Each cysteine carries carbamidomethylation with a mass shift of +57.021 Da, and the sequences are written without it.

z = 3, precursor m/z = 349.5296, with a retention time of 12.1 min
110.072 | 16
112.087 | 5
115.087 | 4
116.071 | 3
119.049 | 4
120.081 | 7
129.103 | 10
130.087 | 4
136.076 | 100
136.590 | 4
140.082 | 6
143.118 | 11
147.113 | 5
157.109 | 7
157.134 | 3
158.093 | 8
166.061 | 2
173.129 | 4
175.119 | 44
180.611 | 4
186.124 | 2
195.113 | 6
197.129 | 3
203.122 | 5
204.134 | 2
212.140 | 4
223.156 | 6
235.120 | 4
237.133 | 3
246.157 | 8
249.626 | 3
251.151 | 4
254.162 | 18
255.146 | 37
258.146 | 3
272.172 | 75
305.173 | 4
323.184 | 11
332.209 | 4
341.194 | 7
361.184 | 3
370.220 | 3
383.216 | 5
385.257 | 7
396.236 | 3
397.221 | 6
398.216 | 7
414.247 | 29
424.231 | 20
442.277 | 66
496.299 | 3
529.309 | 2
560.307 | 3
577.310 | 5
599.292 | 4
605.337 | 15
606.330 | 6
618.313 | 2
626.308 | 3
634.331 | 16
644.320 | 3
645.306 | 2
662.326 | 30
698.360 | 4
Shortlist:
#1 RPSTYGIPR - very strong, 99%
Modifications: none | Calculated monoisotopic mass: 1045.5669 Da | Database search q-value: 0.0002 | Protein match: General transcription factor II-I (GTF2I, P78347) | Residues: 410-418 | Species: Homo sapiens | Observed mass: 1045.567 Da | Order not shown by the fragments: R1-P2
Fragment assignments:
136.076	Imm-Y
272.172	y2
442.277	y4
175.119	y1
255.146	y2-NH3
662.326	b6
424.231	b4-H2O
254.162	b2
634.331	a6
605.337	y5
323.184	b3-H2O
158.093	y1-NH3
341.194	b3
157.109	y1-H2O
385.257	y3
112.087	Imm-R-NH3
136.590	y2^2+
237.133	b2-NH3
644.320	b6-H2O
645.306	b6-NH3

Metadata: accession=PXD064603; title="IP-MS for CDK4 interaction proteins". Organism(s): Homo sapiens. Sample conditions: strain: HEK-293T; material: cells; genotype: Flag empty vector; treatment: anti-Flag immunoprecipitation; time: 48 h after transfection; extract: Flag M2-agarose pull-down, SDS-PAGE. The digestion used trypsin. Acquisition: HCD on Orbitrap Fusion Lumos.